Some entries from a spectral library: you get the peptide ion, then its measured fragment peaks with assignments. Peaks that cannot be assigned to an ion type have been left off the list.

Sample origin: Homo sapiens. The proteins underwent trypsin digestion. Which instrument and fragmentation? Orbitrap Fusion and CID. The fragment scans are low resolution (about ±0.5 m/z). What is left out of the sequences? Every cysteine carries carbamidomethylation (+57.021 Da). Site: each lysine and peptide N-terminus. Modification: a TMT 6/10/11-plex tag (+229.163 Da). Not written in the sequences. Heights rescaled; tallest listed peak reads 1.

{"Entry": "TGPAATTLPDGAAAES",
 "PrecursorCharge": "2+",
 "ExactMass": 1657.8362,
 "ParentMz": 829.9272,
 "mz": [377.22,627.37,699.26,717.29,718.41,728.46,820.90,942.58,1353.65,1424.74],
 "intensity": [0.02,0.05,0.04,0.49,0.05,0.06,0.05,1.00,0.05,0.02],
 "ion": ["y4","b5","y8-18","y8","y8 13C","b6","p-18^2","b8","b13","b14"]}
Assignment confidence: almost certain

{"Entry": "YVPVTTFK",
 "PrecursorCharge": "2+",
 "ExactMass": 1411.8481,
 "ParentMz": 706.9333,
 "mz": [365.25,376.24,393.25,394.18,464.35,492.29,493.29,505.28,523.31,688.25,697.60,725.23,789.45,890.25,891.35,921.26,922.37,1020.39],
 "intensity": [0.09,0.17,0.39,0.05,0.16,0.55,0.05,0.07,0.07,0.16,0.12,0.12,0.04,0.10,0.04,1.00,0.25,0.16],
 "ion": ["a1","y1","b1","b1 13C","a2","b2","b2 13C","y2-18","y2","b4","p-18^2","y4","b5","b6","b6 13C","y6","y6 13C","y7"]}
Assignment confidence: almost certain